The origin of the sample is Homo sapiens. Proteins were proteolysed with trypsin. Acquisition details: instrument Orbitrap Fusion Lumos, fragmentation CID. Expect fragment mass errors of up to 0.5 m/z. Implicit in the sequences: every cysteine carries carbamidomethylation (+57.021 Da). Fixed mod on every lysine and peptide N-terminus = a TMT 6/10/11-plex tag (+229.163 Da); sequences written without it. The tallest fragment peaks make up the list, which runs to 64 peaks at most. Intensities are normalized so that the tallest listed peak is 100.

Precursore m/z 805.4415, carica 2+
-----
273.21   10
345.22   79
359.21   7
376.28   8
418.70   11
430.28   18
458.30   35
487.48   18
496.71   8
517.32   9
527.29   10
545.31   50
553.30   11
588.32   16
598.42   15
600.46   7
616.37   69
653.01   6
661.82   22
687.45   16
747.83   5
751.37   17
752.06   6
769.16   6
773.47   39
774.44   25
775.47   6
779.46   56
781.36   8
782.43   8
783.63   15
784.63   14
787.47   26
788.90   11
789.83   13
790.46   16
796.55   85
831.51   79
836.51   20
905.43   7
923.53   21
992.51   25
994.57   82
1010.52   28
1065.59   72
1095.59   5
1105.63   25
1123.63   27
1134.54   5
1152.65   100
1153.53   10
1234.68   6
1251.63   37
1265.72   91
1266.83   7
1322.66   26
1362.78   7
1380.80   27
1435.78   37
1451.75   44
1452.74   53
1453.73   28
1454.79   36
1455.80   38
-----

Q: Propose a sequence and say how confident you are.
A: DLSAYGSSIQALR
Match probability: 99%

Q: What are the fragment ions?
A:
345.22	b1
359.21	y3
430.28	a2
458.30	b2
487.48	y4
517.32	a3
527.29	b3-H2O
545.31	b3
588.32	a4
598.42	b4-H2O
600.46	y5
616.37	b4
687.45	y6
751.37	a5
774.44	y7
775.47	y7 13C
779.46	b5
796.55	parent-H2O 2+
831.51	y8
836.51	b6
905.43	b7-H2O
923.53	b7
992.51	b8-H2O
994.57	y9
1010.52	b8
1065.59	y10
1095.59	a9
1105.63	b9-H2O
1123.63	b9
1134.54	y11-H2O
1152.65	y11
1153.53	y11 13C
1234.68	b10-NH3
1251.63	b10
1265.72	y12
1266.83	y12 13C
1322.66	b11
1435.78	b12

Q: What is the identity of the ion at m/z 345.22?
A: Peak m/z 345.22 -> b1: the first residue (D), charge 1+.